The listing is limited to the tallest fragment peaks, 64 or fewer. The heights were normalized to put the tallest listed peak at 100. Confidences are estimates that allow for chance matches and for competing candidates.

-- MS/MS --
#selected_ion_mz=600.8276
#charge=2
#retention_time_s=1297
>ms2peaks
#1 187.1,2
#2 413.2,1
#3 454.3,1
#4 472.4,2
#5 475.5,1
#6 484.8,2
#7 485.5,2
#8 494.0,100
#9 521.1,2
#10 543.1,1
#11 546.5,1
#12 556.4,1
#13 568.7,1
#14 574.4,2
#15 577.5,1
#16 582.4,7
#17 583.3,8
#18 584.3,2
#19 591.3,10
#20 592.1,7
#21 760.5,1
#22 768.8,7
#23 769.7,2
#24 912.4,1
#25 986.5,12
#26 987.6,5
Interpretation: TIPEADVAKEK
Estimated confidence: 90%
Also possible: none found
Modifications: none; Error: +0.7 ppm; Matched intensity: 64%; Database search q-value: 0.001; Order not shown by the fragments: T1-I2, P3-K11
Matched peaks: y9 at 986.5; y9^2+ at 494.0; y9 13C at 987.6

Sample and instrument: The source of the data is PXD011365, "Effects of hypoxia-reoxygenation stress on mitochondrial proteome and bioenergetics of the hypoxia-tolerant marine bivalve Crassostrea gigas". Species of origin: Magallana gigas. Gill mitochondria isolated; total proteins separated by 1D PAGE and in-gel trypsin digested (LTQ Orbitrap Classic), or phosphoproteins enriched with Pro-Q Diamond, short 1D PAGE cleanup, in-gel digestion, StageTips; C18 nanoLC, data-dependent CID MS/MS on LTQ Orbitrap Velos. Experimental condition: material: gill mitochondria. Peptides were generated by digestion with trypsin. Spectra were acquired by CID fragmentation. Fragment tolerance: 0.5 m/z.